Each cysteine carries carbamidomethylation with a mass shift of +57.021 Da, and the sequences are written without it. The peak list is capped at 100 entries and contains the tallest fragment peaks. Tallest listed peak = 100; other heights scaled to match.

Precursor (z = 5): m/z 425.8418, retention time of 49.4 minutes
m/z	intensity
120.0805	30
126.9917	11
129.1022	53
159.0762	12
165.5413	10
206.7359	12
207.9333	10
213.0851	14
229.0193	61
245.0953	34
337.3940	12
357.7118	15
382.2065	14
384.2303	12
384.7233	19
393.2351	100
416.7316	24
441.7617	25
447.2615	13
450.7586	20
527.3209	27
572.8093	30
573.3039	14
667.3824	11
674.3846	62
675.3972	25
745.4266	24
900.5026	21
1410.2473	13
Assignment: KSRLQTAPVPM(ox)PDLKNVKS [0.90]
Mods: oxidation on M11
Molecular formula: C92H161N27O28S
Calculated monoisotopic mass: 2124.1725 Da
Matched intensity: 39%
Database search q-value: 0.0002
Taxon: Homo sapiens
Order not shown by the fragments: K1-T6, P10-M11, P12-K15, N16-S19
Interpreted peaks:
| m/z | ion |
|---|---|
| 357.7118 | b(6)²⁺ |
| 382.2065 | y(10)³⁺ |
| 384.2303 | b(7)-H2O²⁺ |
| 384.7233 | b(7)-NH3²⁺ |
| 393.2351 | b(7)²⁺ |
| 441.7617 | b(8)²⁺ |
| 447.2615 | y(4) |
| 450.7586 | y(8)²⁺ |
| 572.8093 | y(10)²⁺ |
| 667.3824 | internal-PDLKNV |
| 900.5026 | y(8) |

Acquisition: Sample: Homo sapiens. The sample: material: frontal cortex; clinical group: Alzheimer's disease. Digestion enzyme: Lys-N. Fragmentation by HCD; spectra measured on Orbitrap Eclipse.